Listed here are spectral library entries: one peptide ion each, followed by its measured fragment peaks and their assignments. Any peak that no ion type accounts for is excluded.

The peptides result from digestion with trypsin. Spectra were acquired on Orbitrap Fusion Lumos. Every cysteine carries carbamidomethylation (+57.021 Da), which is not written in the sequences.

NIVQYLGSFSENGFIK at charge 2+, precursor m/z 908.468
101.071[2%] (immonium Q)
120.080[7%] (immonium F)
129.102[5%] (y1-H2O)
136.075[5%] (immonium Y)
147.112[8%] (y1)
200.139[100%] (a2)
211.108[4%] (b2-NH3)
213.158[2%] (internal-IV)
228.134[82%] (b2)
260.196[6%] (y2)
264.133[4%] (internal-QY-CO)
292.127[7%] (internal-QY)
309.192[4%] (b3-H2O)
318.181[3%] (internal-GFI)
319.139[6%] (internal-NGF)
327.202[25%] (b3)
341.218[3%] (internal-IVQ)
388.146[2%] (internal-SENG)
391.197[13%] (internal-VQY)
407.265[5%] (y3)
455.261[6%] (b4)
464.286[11%] (y4)
561.299[4%] (y5-NH3)
578.325[13%] (y5)
601.292[3%] (b5-NH3)
618.327[10%] (b5)
707.375[6%] (y6)
736.369[5%] (y13-H2O(2+))
777.383[3%] (y7-NH3)
794.406[18%] (y7)
941.472[13%] (y8)
1028.504[9%] (y9)
1085.523[62%] (y10)
1198.609[25%] (y11)
1361.663[11%] (y12)
1362.675[15%] (y12 isotope)
1472.703[12%] (y13-NH3)
P(correct): 99%